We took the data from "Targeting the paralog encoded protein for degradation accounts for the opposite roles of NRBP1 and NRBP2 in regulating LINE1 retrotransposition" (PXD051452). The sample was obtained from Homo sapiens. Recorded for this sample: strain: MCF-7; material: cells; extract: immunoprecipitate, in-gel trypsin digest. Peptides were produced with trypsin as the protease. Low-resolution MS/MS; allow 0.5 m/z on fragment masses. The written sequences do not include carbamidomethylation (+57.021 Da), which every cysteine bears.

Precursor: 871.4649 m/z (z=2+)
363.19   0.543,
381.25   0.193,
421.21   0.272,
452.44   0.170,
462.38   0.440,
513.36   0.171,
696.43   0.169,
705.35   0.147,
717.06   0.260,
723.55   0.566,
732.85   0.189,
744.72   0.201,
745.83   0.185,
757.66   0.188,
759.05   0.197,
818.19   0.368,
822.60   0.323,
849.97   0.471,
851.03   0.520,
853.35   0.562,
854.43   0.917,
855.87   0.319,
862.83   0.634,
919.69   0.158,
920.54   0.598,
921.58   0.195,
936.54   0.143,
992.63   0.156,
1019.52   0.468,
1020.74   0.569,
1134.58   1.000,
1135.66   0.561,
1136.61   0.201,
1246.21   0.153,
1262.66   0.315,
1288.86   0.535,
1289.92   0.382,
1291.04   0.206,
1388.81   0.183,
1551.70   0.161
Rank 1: [+26.0157]-PGVTVKDVNQQEFVR, probability 0.65
Observed mass: 1740.915 Da
What each peak is: 363.19: b4-H2O, 381.25: b4, 421.21: y3, 462.38: b5-H2O, 705.35: b7-H2O, 723.55: b7, 822.60: b8, 862.83: p-H2O^2+, 919.69: b9-NH3, 920.54: y7, 921.58: y7 isotope, 936.54: b9, 1019.52: y8, 1134.58: y9, 1135.66: y9 isotope, 1262.66: y10